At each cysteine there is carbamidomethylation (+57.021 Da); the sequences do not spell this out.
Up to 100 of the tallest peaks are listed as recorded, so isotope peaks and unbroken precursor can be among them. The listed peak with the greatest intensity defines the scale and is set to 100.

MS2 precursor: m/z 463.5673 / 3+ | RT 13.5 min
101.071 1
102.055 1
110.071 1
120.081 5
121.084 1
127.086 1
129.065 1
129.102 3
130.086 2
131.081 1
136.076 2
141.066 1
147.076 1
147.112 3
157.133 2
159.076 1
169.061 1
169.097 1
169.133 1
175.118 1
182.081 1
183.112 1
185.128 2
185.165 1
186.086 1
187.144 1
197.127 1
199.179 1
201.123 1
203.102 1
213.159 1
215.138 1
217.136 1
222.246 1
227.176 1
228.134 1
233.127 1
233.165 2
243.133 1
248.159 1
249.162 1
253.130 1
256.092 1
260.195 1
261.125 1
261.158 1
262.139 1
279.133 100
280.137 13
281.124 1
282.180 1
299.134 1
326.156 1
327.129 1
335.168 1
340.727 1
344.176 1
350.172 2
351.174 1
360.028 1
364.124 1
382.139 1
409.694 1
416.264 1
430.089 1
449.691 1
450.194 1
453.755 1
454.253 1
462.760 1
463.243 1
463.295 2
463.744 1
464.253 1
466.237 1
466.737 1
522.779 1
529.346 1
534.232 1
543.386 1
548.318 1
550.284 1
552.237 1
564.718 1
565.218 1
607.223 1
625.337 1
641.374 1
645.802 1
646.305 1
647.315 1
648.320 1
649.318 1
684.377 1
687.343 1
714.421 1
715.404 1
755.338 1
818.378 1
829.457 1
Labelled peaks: imm Q (101.07), a1 (102.06), imm H (110.07), y1-H2O (129.10), y1-NH3 (130.09), y1 (147.11), a2 (159.08), b2-H2O (169.06), b3-H2O (256.09), b4-H2O (327.13), y6-H2O 2+ (335.17), y6 2+ (344.18), y7 2+ (409.69), y8 2+ (466.24), y8 2+ isotope (466.74), y9 2+ (522.78), y5 (550.28), y6 (687.34), y7 (818.38)
What it could be: {"EGSAILMHTSSQK": 0.60}

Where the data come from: In terms of species, the sample is from Arabidopsis thaliana. The sample: material: anthers; time: flower stage 12-15; genotype: QQS overexpression (35S:QQS-Flag); extract: anti-FLAG immunoprecipitation. The enzyme used for digestion was trypsin. Spectra were acquired by HCD fragmentation; the instrument was LTQ.